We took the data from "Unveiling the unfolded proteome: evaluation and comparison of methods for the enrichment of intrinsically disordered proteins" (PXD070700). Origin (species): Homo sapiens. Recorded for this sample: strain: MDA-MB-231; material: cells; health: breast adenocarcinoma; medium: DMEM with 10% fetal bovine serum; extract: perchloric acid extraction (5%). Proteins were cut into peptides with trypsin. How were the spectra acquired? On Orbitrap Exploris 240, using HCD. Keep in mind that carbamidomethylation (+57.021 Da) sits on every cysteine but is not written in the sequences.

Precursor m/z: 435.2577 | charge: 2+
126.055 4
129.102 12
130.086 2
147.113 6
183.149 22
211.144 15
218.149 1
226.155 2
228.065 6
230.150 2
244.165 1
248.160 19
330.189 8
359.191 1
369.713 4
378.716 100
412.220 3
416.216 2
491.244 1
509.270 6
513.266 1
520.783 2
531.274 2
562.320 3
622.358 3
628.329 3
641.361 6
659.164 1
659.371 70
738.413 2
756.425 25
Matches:
#1 IPPKGETK, 99%
Mods: none
Elemental formula: C39H68N10O12
Error: -1.1 ppm
Cleavages seen: 5 of 7
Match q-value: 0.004
Neutral mass: 868.501 Da
Peptide ends: one end was not made by the enzyme
Stretches of unproven order: K4-E6
Marked peaks: 147.113 y1, 248.160 y2, 562.320 y5, 659.371 y6, 330.189 y6++, 756.425 y7, 378.716 y7++, 211.144 b2, 622.358 b6, 129.102 y1-H2O, 130.086 y1-NH3, 230.150 y2-H2O, 359.191 y3-H2O, 416.216 y4-H2O, 641.361 y6-H2O, 738.413 y7-H2O, 369.713 y7-H2O++, 183.149 a2, 226.155 int. PK, 412.220 int. PKGE, 509.270 int. PPKGE, 513.266 int. PKGET